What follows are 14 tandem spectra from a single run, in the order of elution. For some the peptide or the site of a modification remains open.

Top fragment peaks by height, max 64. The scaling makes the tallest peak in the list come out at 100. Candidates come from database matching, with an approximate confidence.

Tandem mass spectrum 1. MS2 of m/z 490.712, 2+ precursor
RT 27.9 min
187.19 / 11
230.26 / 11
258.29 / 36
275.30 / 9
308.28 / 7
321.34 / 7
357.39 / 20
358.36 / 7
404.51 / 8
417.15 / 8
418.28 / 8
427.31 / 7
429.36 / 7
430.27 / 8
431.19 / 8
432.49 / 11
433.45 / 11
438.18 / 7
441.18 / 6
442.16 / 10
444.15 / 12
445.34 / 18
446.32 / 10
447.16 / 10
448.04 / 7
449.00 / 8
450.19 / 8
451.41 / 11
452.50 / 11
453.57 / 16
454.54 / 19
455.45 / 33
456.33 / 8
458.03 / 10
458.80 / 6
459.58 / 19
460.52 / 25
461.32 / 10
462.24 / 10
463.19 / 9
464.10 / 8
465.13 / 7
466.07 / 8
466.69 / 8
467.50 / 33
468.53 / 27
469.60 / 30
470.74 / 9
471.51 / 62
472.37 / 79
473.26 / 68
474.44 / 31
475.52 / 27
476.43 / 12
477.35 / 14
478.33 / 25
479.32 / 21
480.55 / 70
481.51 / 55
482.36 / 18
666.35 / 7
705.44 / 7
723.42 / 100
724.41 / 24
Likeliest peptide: AWGSEC[Propionamide]EK
Confidence in the match: 0.55
Precursor neutral mass: 979.409 Da
Peak annotations: 230.26 = a2; 258.29 = b2; 455.45 = y7++; 666.35 = y5; 723.42 = y6; 724.41 = y6 13C

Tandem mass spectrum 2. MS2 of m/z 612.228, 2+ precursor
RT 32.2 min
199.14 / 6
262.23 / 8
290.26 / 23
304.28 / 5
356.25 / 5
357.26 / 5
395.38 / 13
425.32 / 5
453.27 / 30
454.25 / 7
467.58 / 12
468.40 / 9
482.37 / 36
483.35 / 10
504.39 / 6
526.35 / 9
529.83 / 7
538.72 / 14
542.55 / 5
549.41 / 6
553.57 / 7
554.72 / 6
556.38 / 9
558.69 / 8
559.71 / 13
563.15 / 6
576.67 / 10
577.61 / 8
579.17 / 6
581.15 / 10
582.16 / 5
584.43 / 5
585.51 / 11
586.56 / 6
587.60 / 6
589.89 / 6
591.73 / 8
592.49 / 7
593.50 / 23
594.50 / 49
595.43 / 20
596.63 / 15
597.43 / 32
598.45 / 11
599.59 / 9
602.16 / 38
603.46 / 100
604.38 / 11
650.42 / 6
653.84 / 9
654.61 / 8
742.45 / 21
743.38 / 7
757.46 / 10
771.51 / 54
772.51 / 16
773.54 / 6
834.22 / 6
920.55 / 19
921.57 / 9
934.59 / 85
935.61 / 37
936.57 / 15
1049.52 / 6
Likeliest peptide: C[Propionamide]EYC[Carbamidomethyl]DSGYR
Confidence in the match: 0.75
Precursor neutral mass: 1222.441 Da
Peak annotations: 290.26 = y5-H2O++; 304.28 = b2; 395.38 = y3; 482.37 = y4; 483.35 = y4 13C; 597.43 = y5; 598.45 = y5 13C; 603.46 = prec-H2O++; 742.45 = b5; 743.38 = b5 13C; 757.46 = y6; 920.55 = y7; 921.57 = y7 13C

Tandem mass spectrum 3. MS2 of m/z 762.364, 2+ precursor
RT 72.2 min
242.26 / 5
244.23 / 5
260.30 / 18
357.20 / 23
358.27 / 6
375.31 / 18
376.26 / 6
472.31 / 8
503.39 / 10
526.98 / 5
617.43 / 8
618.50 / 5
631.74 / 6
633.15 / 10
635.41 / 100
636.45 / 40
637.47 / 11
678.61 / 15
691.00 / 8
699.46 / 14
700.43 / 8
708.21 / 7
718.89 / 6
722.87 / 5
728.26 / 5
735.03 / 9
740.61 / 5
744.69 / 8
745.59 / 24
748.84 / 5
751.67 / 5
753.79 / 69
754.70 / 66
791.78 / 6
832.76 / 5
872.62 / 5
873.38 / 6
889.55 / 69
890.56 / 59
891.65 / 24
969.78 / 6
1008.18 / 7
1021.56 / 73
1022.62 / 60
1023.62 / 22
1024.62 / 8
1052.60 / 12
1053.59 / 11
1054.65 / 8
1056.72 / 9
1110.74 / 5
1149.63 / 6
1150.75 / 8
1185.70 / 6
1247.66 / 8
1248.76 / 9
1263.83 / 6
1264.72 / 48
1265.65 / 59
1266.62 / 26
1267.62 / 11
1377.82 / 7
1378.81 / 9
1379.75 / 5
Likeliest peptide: unidentified
Precursor neutral mass: 1522.713 Da

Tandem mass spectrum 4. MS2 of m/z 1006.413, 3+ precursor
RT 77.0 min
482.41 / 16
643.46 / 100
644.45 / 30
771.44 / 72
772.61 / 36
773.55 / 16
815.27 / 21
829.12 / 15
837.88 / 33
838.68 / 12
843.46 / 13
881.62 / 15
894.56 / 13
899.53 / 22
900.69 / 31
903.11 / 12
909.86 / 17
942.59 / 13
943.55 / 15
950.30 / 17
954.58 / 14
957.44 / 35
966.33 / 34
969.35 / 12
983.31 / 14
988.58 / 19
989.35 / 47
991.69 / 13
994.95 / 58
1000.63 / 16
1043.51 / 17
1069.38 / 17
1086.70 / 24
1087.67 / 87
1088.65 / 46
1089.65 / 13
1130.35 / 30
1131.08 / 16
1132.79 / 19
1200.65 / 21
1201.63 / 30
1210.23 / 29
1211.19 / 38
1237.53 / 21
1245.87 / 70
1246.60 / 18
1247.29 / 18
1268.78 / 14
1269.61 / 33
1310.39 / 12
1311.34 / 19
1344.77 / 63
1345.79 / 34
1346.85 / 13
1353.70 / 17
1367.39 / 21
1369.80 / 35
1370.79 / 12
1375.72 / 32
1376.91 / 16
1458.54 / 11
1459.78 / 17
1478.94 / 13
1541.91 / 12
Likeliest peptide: LGNNEAC[Carbamidomethyl]SSC[Carbamidomethyl]HC[Carbamidomethyl]SPVGSLSTQC[Propionamide]DSYGR
Confidence in the match: 0.85
Monoisotopic mass: 3016.2168 Da
Source protein: Laminin subunit gamma-1 (LAMC1, P11047)
Position in protein: 389-415
Precursor neutral mass: 3016.217 Da
Peak annotations: 482.41 = y4; 771.44 = y6; 772.61 = y6 13C; 894.56 = y16++; 899.53 = y7; 900.69 = b17-H2O++; 966.33 = b18++; 1086.70 = y19++; 1087.67 = y9; 1088.65 = y9 13C; 1130.35 = y20++; 1200.65 = y10; 1210.23 = y21++; 1211.19 = b22++; 1245.87 = y22++; 1268.78 = b23++; 1310.39 = y23++; 1344.77 = y12; 1345.79 = y12 13C; 1367.39 = y24++

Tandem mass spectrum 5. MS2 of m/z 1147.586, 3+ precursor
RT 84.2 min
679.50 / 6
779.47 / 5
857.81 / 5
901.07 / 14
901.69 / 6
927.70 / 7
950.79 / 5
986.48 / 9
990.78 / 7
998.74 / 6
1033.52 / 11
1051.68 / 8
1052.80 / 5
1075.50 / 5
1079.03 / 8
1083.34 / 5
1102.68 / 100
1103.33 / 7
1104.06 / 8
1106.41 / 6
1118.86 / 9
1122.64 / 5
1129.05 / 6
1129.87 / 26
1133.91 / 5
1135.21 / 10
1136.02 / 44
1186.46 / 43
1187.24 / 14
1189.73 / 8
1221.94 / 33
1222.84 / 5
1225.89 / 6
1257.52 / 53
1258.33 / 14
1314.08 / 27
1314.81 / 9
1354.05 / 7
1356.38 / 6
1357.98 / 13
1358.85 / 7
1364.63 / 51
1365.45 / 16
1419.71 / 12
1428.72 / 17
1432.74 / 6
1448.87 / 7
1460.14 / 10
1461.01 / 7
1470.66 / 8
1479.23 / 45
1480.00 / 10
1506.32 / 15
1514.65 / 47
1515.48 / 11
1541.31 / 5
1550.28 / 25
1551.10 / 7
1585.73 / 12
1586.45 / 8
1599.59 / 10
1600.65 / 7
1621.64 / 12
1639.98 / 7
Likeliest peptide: QAAAAATQTIAASQNAAVSNKN[Deamidated]PAAQQQLVQSC[Carbamidomethyl]K
Confidence in the match: 0.40
Other contenders: QAAAAATQTIAASQNAAVSN[Deamidated]KNPAAQQQLVQSC[Carbamidomethyl]K (0.25); QAAAAATQTIAASQN[Deamidated]AAVSNKNPAAQQQLVQSC[Carbamidomethyl]K (0.25)
Localization is not certain.
Source protein: Talin-2 (TLN2, Q9Y4G6)
Position in protein: 926-959
Precursor neutral mass: 3439.736 Da
Peak annotations for the leading candidate: 679.50 = y12++; 901.69 = y16++; 986.48 = y18++; 1033.52 = b22-H2O++; 1051.68 = b12-H2O or y31-H2O+++; 1079.03 = y20++; 1186.46 = y22++; 1189.73 = y10; 1221.94 = y23++; 1257.52 = y24++; 1314.08 = y25++; 1364.63 = y26++; 1419.71 = y27-H2O++; 1428.72 = y27++; 1460.14 = b30++; 1479.23 = y28++; 1514.65 = y29++; 1550.28 = y30++; 1585.73 = y31++; 1621.64 = y32++; 1639.98 = b18

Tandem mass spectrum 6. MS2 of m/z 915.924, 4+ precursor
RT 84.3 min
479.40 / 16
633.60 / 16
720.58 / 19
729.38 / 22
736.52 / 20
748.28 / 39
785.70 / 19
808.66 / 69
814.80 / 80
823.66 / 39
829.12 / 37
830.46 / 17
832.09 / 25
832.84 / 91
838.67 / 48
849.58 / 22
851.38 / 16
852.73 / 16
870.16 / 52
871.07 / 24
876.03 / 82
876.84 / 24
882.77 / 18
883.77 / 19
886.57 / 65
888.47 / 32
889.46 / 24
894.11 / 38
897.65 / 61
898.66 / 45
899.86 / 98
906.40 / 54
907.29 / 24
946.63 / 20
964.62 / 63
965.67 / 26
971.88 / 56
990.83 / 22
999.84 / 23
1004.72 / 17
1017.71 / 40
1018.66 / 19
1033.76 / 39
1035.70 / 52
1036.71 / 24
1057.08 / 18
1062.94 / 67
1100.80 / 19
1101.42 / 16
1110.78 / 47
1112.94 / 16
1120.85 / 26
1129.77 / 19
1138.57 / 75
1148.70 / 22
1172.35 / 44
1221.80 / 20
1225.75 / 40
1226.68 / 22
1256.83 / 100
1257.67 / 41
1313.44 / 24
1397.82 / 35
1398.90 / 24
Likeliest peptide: SLVEPKEDEKGDDVDDPENQNSALADTDASGGLTK isolated at M+1
Confidence in the match: 0.45
Other contenders: SLVEPKEDEKGDDVDDPEN[Deamidated]QNSALADTDASGGLTK (0.25); SLVEPKEDEKGDDVDDPENQN[Deamidated]SALADTDASGGLTK (0.05)
Precursor neutral mass: 3659.667 Da (M+1 peak)
Peak annotations for the leading candidate: 633.60 = y7; 748.28 = y8; 785.70 = b21+++; 814.80 = b22+++; 829.12 = b15++; 832.09 = y17++; 849.58 = y9; 876.03 = b24+++; 886.57 = b16++; 899.86 = b25+++; 946.63 = y10-H2O; 964.62 = y10; 965.67 = y10 13C; 971.88 = b27+++; 990.83 = b18-H2O++; 999.84 = b18++; 1033.76 = b29+++; 1035.70 = y11; 1036.71 = y11 13C; 1062.94 = b30+++; 1100.80 = b32+++ or y22-H2O++; 1120.85 = b20++; 1148.70 = y12; 1172.35 = b34+++; 1256.83 = b23++; 1313.44 = b24++

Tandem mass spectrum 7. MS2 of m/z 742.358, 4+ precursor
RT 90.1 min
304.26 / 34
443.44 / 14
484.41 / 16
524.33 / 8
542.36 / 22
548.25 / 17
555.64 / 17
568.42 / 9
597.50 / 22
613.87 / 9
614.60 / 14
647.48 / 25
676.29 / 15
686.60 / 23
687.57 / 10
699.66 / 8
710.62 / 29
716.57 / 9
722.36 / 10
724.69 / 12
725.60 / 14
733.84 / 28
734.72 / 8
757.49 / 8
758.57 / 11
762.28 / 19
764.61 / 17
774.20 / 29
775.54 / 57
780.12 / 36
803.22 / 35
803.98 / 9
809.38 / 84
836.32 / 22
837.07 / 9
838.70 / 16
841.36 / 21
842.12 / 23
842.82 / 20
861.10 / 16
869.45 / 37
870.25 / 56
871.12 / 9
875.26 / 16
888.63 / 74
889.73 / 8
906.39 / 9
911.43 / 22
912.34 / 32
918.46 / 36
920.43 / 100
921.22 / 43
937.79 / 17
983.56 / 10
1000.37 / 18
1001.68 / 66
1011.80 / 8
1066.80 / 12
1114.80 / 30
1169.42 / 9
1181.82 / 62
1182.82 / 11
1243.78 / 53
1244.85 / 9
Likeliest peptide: TLEVVSPSQSVTGSAGHTPYYQ[Deamidated]SPTDEK
Confidence in the match: 0.60
Other contenders: TLEVVSPSQSVTGSAGHTPYYQSPTDEK isolated at M+1 (0.20)
A deamidated peptide is hard to tell from a heavier isotope of the unmodified one.
Precursor neutral mass: 2965.403 Da
Peak annotations for the leading candidate: 443.44 = b4; 524.33 = b5-H2O; 542.36 = b5; 676.29 = y6; 722.36 = b15++; 733.84 = y12++; 780.12 = y22+++; 809.38 = y23+++; 841.36 = y15++; 861.10 = b18-H2O++ or y16-H2O++; 870.25 = b18++ or y16++; 875.26 = y25+++; 918.46 = b19++ or y26+++; 920.43 = y17++; 1169.42 = y22++

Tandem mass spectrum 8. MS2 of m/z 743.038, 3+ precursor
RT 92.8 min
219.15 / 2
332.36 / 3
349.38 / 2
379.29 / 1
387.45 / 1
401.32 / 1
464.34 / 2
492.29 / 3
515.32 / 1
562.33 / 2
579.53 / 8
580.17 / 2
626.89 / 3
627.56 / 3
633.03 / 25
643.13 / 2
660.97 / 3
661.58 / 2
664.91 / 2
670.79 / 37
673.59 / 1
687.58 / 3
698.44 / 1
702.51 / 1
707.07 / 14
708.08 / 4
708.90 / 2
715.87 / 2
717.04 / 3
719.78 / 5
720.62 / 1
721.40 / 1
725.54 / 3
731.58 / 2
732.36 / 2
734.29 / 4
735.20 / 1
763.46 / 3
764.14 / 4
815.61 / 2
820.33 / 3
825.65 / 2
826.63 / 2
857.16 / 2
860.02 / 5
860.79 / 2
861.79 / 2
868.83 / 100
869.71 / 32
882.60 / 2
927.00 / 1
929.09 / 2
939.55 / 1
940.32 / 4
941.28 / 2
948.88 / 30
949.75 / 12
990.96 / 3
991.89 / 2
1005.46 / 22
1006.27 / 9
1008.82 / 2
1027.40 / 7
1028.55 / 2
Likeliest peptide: AFLC[Carbamidomethyl]PLIC[Carbamidomethyl]HNGGVC[Propionamide]VKPDR
Confidence in the match: 0.65
Precursor neutral mass: 2226.092 Da
Peak annotations: 332.36 = b3; 492.29 = b4; 633.03 = y16+++; 670.79 = b12++; 707.07 = y12++; 763.46 = y13++; 857.16 = b15++; 868.83 = y15++; 948.88 = y16++; 1005.46 = y17++

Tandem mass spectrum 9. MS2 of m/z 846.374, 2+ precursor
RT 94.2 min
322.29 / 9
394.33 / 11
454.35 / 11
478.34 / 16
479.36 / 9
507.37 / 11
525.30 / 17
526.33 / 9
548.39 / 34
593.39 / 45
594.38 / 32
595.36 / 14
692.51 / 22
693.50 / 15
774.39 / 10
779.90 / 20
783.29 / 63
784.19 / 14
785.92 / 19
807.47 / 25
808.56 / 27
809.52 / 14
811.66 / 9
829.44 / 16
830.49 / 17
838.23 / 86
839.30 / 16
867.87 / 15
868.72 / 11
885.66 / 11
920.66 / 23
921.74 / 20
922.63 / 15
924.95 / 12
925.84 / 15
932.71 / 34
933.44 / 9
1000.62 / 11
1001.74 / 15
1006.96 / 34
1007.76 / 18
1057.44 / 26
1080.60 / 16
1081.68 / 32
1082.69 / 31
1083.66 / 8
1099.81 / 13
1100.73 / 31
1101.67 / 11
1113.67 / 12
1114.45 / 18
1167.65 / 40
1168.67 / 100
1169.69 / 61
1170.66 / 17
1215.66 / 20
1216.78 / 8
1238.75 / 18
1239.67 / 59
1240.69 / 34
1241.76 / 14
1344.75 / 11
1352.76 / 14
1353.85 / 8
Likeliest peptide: AGPDLASC[Carbamidomethyl]LDVDE[Methyl]C[Carbamidomethyl]R
Confidence in the match: 0.70
Other contenders: AGPDLASC[Carbamidomethyl]LDVD[Methyl]EC[Carbamidomethyl]R (0.10); AGPDLASC[Carbamidomethyl]LDVDEC[Carbamidomethyl]R[Methyl] (0.05)
Localization is not certain.
Source protein: Latent-transforming growth factor beta-binding protein 4 (LTBP4, Q8N2S1)
Position in protein: 952-966
Precursor neutral mass: 1690.733 Da
Peak annotations for the leading candidate: 454.35 = b5; 478.34 = y3; 507.37 = b6-H2O; 525.30 = b6; 593.39 = y4; 692.51 = y5; 807.47 = y6; 885.66 = b9; 920.66 = y7; 1000.62 = b10; 1080.60 = y8; 1081.68 = b11-H2O; 1167.65 = y9; 1238.75 = y10

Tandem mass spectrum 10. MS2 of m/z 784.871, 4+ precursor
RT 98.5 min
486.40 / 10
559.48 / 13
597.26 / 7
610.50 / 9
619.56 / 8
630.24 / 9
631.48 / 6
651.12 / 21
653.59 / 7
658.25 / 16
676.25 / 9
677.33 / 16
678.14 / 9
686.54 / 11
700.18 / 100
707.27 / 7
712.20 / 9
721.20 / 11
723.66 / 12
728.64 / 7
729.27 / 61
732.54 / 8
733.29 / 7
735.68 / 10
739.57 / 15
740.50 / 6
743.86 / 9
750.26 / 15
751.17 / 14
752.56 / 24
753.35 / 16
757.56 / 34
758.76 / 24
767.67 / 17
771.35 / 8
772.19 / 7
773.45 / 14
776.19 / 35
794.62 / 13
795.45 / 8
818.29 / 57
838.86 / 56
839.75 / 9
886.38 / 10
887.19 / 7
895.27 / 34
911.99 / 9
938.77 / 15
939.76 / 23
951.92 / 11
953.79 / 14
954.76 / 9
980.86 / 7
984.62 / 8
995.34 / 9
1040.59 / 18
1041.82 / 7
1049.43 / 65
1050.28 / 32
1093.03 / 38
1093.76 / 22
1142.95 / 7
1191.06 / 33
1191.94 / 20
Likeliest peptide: VSAEAEVAPVSPEVTQEVVEEHC[Carbamidomethyl]ASPE[Methyl]DK
Confidence in the match: 0.10
Other contenders: VSAEAEVAPVSPEVTQEVVE[Methyl]EHC[Carbamidomethyl]ASPEDK (0.10); VSAEAEVAPVSPEVTQEVVEE[Methyl]HC[Carbamidomethyl]ASPEDK (0.10); VSAEAEVAPVSPEVTQEVVEEHC[Carbamidomethyl]ASPED[Methyl]K (0.05)
Localization is not certain.
Precursor neutral mass: 3135.455 Da
Peak annotations for the leading candidate: 686.54 = b7; 707.27 = y12++; 757.56 = b8; 886.38 = y15++; 911.99 = b18++; 1040.59 = b11; 1049.43 = y18++

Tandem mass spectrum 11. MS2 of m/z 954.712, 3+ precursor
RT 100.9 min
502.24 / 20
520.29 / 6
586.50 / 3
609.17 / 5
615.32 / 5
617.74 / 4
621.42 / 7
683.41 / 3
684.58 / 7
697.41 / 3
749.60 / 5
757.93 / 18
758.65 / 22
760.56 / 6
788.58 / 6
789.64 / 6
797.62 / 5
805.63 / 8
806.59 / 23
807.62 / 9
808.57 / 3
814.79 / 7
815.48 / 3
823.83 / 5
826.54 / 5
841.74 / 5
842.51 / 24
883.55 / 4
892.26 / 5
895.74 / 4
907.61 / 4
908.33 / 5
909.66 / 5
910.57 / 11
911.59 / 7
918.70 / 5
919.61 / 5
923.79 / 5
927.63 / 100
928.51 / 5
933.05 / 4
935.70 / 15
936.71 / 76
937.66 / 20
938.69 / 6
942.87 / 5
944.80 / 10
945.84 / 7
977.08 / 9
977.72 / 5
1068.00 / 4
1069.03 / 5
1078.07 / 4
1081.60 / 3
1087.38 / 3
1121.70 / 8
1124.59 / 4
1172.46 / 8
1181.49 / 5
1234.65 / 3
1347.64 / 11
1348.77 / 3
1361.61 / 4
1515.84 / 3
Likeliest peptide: C[Propionamide]DC[Carbamidomethyl]SGNSDPNLIFEDC[Carbamidomethyl]DEVTGQC[Carbamidomethyl]R
Confidence in the match: 0.35
Precursor neutral mass: 2861.114 Da
Peak annotations: 621.42 = y5; 758.65 = y12++; 910.57 = b8; 911.59 = b8 13C; 977.08 = y16++; 1078.07 = y18++; 1124.59 = y9; 1234.65 = b11; 1347.64 = b12; 1348.77 = b12 13C; 1515.84 = y12

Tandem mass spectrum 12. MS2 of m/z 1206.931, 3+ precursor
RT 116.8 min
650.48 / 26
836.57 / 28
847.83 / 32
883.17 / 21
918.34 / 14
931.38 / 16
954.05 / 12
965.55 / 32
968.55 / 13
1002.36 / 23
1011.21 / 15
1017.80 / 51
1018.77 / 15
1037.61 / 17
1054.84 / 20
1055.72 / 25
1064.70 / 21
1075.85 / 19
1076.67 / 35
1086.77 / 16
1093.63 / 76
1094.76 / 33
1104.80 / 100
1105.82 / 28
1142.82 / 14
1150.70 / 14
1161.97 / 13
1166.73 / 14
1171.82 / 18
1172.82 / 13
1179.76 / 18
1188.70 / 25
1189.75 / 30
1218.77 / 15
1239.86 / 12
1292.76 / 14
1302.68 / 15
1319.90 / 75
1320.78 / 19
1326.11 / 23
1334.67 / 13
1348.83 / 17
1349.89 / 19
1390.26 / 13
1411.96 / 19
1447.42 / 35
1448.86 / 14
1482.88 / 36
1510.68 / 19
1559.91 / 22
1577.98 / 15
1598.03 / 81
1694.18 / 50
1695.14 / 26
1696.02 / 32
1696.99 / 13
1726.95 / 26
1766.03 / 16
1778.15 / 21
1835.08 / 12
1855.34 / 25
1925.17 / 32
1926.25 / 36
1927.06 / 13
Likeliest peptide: GISEDSHLESLQDVGQSAAPTFMISPETVTGTGKK isolated at M+1
Confidence in the match: 0.80
Other contenders: GISEDSHLESLQDVGQ[Deamidated]SAAPTFMISPETVTGTGKK (0.05)
A deamidated peptide is hard to tell from a heavier isotope of the unmodified one.
Source protein: Microtubule-associated protein 4 (MAP4, P27816)
Position in protein: 600-634
Precursor neutral mass: 3617.771 Da (M+1 peak)
Peak annotations for the leading candidate: 847.83 = y16++; 883.17 = y17++ or b17-H2O++; 968.55 = b9; 1017.80 = y10; 1018.77 = y10 13C; 1037.61 = b10-H2O; 1054.84 = y21++; 1055.72 = b10; 1086.77 = y11-H2O; 1104.80 = y11; 1105.82 = y11 13C; 1161.97 = y23++; 1326.11 = y26++; 1348.83 = y13; 1349.89 = b26++; 1411.96 = b13; 1482.88 = a14; 1694.18 = y16; 1695.14 = y16 13C; 1696.02 = b16; 1696.99 = b16 13C; 1766.03 = b17-NH3; 1925.17 = b19; 1926.25 = b19 13C

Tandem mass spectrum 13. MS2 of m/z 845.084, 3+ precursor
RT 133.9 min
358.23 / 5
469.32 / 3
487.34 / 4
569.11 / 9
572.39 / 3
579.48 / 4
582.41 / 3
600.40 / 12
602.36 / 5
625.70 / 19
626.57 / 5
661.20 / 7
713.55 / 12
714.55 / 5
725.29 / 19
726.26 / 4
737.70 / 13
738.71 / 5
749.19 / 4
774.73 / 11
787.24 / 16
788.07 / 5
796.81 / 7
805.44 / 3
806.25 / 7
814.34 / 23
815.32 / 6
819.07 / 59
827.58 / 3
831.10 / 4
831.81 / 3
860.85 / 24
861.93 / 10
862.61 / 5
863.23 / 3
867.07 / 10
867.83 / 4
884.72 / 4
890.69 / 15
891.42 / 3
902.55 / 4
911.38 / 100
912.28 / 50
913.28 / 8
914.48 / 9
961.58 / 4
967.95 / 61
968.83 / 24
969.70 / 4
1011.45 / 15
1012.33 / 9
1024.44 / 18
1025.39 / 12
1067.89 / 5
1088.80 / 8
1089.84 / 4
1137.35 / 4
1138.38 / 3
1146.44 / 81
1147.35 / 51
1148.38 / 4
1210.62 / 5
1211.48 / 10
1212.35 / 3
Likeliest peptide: IEDELITFVC[Carbamidomethyl]ETASATC[Propionamide]PVVHK
Confidence in the match: 0.70
Precursor neutral mass: 2532.230 Da
Peak annotations: 358.23 = b3; 487.34 = b4; 579.48 = y5; 600.40 = b5; 713.55 = b6; 714.55 = b6 13C; 737.70 = y13++; 787.24 = y14++; 814.34 = b7; 815.32 = b7 13C; 860.85 = y15++; 911.38 = y16++; 961.58 = b8; 967.95 = y17++; 1024.44 = y18++; 1088.80 = y19++; 1146.44 = y20++; 1210.62 = y21++

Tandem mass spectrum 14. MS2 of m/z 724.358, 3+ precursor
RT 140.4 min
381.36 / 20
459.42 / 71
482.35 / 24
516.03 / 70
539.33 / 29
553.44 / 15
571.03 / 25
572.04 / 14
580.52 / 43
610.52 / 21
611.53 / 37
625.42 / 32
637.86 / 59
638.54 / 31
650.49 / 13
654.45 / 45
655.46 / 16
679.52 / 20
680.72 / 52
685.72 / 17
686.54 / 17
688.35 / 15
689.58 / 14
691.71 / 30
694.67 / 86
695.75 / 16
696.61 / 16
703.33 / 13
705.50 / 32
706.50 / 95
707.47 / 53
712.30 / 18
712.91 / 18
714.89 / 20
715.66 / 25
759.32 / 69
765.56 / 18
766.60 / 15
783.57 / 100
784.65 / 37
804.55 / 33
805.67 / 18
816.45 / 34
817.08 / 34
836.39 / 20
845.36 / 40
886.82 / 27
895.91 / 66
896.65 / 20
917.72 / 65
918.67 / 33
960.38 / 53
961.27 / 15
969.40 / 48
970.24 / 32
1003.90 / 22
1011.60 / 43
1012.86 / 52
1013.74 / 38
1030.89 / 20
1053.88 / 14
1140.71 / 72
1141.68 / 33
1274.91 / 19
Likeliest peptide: RLDFTGN[Deamidated]LIEDIEDGTFSK
Confidence in the match: 0.75
Other contenders: RLDFTGNLIEDIEDGTFSK isolated at M+1 (0.10)
Source protein: Mimecan (OGN, P20774)
Position in protein: 147-165
Precursor neutral mass: 2170.052 Da
Peak annotations for the leading candidate: 381.36 = y3; 482.35 = y4; 539.33 = y5; 571.03 = y10++; 638.54 = b11++; 654.45 = y6; 655.46 = y6 13C; 765.56 = y7-H2O; 783.57 = y7; 784.65 = y7 13C; 817.08 = b14++; 845.36 = b15++; 895.91 = b16++; 896.65 = y8; 969.40 = b17++; 1011.60 = y9; 1140.71 = y10; 1141.68 = y10 13C

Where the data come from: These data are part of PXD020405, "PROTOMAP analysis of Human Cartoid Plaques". Species sampled: Homo sapiens. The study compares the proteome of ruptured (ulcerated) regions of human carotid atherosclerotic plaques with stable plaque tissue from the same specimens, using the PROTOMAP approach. Sample conditions: material: carotid atherosclerotic plaque tissue; clinical group: carotid atherosclerosis; method: SDS-PAGE in-gel tryptic digest, label-free LC-MS/MS; fraction: gel band 2. Proteins were cut into peptides with trypsin. Fragmentation | CID. Fragment masses are of low resolution, good to about 0.5 m/z.